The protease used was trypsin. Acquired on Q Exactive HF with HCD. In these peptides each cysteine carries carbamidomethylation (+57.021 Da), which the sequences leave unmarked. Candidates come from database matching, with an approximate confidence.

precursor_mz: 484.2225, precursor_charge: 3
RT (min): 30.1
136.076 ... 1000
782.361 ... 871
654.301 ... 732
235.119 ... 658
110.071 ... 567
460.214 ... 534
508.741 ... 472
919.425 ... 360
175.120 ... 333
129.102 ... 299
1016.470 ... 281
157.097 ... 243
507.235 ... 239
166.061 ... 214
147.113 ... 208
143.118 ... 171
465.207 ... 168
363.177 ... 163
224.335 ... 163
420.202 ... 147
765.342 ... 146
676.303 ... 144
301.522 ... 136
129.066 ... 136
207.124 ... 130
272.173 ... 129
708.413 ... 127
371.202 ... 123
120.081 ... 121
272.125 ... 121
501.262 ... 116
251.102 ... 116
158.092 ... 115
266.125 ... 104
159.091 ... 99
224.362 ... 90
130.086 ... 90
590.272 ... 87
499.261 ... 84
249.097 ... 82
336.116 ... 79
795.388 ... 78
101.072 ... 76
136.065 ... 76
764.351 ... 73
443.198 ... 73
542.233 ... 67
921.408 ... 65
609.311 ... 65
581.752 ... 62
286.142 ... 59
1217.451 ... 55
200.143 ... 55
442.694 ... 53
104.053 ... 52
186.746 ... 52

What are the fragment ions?
* 175.12 = y1
* 363.18 = y3
* 420.20 = y4
* 507.24 = y5
* 654.30 = y6
* 782.36 = y7
* 919.43 = y8
* 460.21 = y8++
* 1016.47 = y9
* 508.74 = y9++
* 590.27 = y10++
* 676.30 = y12++
* 157.10 = b2
* 272.13 = b3
* 158.09 = y1-NH3
* 764.35 = y7-H2O
* 765.34 = y7-NH3
* 581.75 = y10-NH3++
* 129.10 = a2
* 207.12 = PH-CO internal
* 235.12 = PH internal
* 266.13 = HQ internal
* 101.07 = Imm-Q
* 104.05 = Imm-M
* 110.07 = Imm-H
* 120.08 = Imm-F
* 136.08 = Imm-Y

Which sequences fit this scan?
VGDYPHQFSGGMR
Probability correct: 99%
Also possible: none found

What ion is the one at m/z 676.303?
The peak at m/z 676.303 is y12++: the last 12 residues (GDYPHQFSGGMR), charge 2+.